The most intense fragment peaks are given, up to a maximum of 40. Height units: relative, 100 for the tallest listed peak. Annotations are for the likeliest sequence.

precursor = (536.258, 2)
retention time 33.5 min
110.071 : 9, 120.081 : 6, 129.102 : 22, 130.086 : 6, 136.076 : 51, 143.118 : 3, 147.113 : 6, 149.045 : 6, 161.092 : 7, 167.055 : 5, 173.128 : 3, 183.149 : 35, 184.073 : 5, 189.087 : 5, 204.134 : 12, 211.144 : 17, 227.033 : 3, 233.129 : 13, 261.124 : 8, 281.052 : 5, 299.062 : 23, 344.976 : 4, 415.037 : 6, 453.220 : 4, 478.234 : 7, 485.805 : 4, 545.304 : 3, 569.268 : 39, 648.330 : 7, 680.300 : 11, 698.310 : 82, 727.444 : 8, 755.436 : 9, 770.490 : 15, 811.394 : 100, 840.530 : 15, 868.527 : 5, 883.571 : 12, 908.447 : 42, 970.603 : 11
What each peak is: 569.268 is y5; 698.310 is y6 +E; 811.394 is y7 +L; 908.447 is y8 +P; 261.124 is b2 +YP; 680.300 is y6-H2O; 233.129 is a2; 183.149 is internal-PL-CO; 211.144 is internal-PL; 136.076 is immonium Y
Candidate peptides:
  YPLEGSRSY (99%)
Mods: none
Monoisotopic mass: 1070.5033 Da
Share of listed intensity explained: 62%
Backbone bonds with an ion: 4 of 8
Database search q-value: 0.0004
From protein: Suppressor of cytokine signaling 6 (SOCS6, O14544)
Protein positions: 232-240
Measured neutral mass: 1070.501 Da

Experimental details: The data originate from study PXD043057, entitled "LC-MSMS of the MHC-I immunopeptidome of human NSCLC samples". Sample species: Homo sapiens. Sample conditions: material: lung tumor tissue; clinical group: non-small cell lung carcinoma; extract: MHC class I immunoprecipitation (W6/32), eluted peptides. Enzyme: none (no digestion step). Measured on orbitrap.